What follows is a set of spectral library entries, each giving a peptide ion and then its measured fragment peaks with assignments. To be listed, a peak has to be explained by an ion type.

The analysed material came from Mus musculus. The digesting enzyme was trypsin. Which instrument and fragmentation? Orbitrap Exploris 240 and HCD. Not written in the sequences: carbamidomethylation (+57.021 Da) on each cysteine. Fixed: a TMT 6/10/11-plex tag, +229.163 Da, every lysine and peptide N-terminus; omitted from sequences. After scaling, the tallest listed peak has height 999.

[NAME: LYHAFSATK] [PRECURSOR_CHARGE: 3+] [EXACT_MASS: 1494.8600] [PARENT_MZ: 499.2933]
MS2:
853.499 <36> y6
782.460 <168> y5
714.413 <48> b4
643.376 <170> b3
635.392 <354> y4
617.381 <40> y4-18
615.382 <53> a3
548.360 <182> y3
506.317 <763> b2
487.270 <40> y7-17^2
477.323 <201> y2
465.755 <40> b6-18^2
376.275 <234> y1
357.710 <137> b4^2
343.254 <234> b1
322.192 <623> b3^2
315.259 <58> a1
235.107 <27> internal-FS
230.170 <319> tag ion
136.076 <100> Imm-Y
120.081 <318> Imm-F
110.071 <999> Imm-H
Confidence: near certain, 99%

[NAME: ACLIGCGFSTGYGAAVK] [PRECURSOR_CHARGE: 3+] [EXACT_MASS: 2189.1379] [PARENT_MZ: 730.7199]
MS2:
1353.647 <101> b11
1296.625 <46> b10
1195.581 <99> b9
1177.568 <70> b9-18
1108.547 <284> b8
1080.551 <161> a8
995.572 <82> y8
961.479 <833> b7
904.457 <366> b6
894.524 <238> y7
876.462 <136> a6
837.503 <195> y6
744.426 <389> b5
687.405 <852> b4
674.439 <964> y5
659.410 <108> a4
617.418 <315> y4
574.321 <782> b3
546.380 <745> y3
546.328 <178> a3
475.344 <739> y2
461.237 <277> b2
376.275 <939> y1
301.207 <73> b1
292.129 <70> internal-GFS
278.113 <78> internal-GYG
275.081 <69> internal-GCG
274.118 <47> internal-GFS-18
230.170 <369> tag ion
221.092 <91> internal-GY
218.059 <83> internal-GC
205.097 <40> internal-GF
200.103 <41> internal-GAA
193.097 <108> internal-GY-28
177.102 <82> internal-GF-28
136.076 <539> Imm-Y
133.043 <113> Imm-C(cam)
120.081 <999> Imm-F
Confidence: near certain, 99%

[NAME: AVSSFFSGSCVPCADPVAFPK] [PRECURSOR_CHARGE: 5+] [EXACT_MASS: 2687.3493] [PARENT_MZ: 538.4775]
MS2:
887.554 <40> y6
868.476 <61> b6
721.407 <208> b5
703.394 <29> b5-18
693.411 <41> a5
691.435 <65> y4
620.396 <44> y3
608.325 <28> y9-18^2
574.339 <149> b4
556.330 <79> b4-18
487.307 <48> b3
473.328 <496> y2
444.155 <188> internal-PCAD
400.274 <38> b2
376.275 <285> y1
347.101 <32> internal-CAD
329.127 <32> internal-PCA
301.207 <39> b1
268.165 <34> internal-PVA
258.090 <37> internal-PC
237.168 <128> y2^2
230.170 <144> tag ion
197.128 <29> internal-VP
169.133 <38> internal-VP-28
133.043 <75> Imm-C(cam)
120.081 <999> Imm-F
Confidence: near certain, 99%